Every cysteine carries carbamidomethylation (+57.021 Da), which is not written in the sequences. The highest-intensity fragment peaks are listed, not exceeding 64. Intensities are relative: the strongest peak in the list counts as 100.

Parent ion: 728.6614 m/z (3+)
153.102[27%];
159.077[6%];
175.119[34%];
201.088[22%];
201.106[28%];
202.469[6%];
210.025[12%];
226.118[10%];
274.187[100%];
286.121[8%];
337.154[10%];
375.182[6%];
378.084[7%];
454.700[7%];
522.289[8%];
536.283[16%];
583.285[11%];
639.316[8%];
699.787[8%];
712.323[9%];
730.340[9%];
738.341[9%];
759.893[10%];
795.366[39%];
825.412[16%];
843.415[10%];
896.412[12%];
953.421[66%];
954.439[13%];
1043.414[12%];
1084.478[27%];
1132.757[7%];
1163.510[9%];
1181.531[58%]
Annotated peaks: y1 +R at 175.119, y2 +V at 274.187, y4 +FD at 536.283, y6 +SD at 738.341, y7 +G at 795.366, y8 +T at 896.412, y9 +G at 953.421, y10 +M at 1084.478, y11 +P at 1181.531, b6 at 730.340, b7 +L at 843.415, y11-H2O at 1163.510, b5-H2O at 583.285, b6-H2O at 712.323, b7-H2O at 825.412, GT internal at 159.077, PMG internal at 286.121
Putative peptide: ETNKQELCPMGTGSDFDVR (99%)
Modified residues: only the fixed ones
Calculated monoisotopic mass: 2182.9623 Da
Mass error: +0.0 ppm
Explained intensity: 69%
Cleavages seen: 11 of 18
Protein: SLIT and NTRK-like protein 4 (SLITRK4, Q8IW52)
Species: Homo sapiens
Neutral mass: 2182.962 Da

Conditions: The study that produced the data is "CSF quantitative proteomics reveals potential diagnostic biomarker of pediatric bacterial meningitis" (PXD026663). The sample was taken from Homo sapiens. Proteolytic enzyme: trypsin. Instrument of acquisition: Q Exactive. Fragments with a clear isotope pattern were recalculated as singly charged ions.